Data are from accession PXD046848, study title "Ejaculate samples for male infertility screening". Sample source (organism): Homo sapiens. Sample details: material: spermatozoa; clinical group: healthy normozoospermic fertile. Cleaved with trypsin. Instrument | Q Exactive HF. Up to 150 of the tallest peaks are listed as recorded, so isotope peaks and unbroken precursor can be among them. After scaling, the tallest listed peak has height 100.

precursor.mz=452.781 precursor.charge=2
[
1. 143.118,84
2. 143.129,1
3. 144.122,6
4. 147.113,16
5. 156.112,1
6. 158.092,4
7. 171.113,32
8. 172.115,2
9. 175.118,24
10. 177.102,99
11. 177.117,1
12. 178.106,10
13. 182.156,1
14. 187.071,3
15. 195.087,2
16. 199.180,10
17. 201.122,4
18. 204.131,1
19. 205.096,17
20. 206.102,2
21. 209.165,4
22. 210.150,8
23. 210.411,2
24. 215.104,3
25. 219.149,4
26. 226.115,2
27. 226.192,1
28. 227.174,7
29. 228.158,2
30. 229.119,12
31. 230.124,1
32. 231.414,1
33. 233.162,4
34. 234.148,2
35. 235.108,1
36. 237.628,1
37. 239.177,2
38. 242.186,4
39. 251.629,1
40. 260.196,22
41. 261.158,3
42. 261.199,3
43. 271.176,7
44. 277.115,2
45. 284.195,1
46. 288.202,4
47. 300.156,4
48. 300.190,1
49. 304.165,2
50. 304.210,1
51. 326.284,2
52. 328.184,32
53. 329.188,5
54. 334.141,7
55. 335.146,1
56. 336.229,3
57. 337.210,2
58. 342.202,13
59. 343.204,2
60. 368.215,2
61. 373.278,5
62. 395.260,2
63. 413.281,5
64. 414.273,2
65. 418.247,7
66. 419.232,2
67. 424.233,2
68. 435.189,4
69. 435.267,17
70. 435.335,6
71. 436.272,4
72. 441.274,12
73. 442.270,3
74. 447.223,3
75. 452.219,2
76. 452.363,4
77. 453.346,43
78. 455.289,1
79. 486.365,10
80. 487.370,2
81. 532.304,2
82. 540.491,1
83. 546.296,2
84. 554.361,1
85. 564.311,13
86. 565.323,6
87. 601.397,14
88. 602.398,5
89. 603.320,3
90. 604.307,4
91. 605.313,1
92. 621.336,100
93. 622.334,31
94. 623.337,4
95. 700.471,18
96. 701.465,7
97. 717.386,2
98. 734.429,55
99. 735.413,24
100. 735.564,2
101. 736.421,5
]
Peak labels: 147.113: y(1) +K, 260.196: y(2) +I, 373.278: y(3) +I, 486.365: y(4) +L, 601.397: y(5) +D, 700.471: y(6) +V, 205.096: b(2) +GF, 304.165: b(3) +V, 242.186: y(2)-H2O, 177.102: a(2), 328.184: internal VDL, 342.202: internal DLI, 178.106: a(2) isotope, 206.102: b(2) isotope, 261.199: y(2) isotope, 329.188: internal VDL isotope, 343.204: internal DLI isotope, 487.370: y(4) isotope, 602.398: y(5) isotope
Candidate sequences:
  GFVDLIIK [90%]
PTMs: none
Molecular formula: C44H73N9O11
Explained intensity: 30%
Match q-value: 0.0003
Taxon: Homo sapiens
Observed mass: 903.547 Da
Order not fixed by the main ion series: G1-F2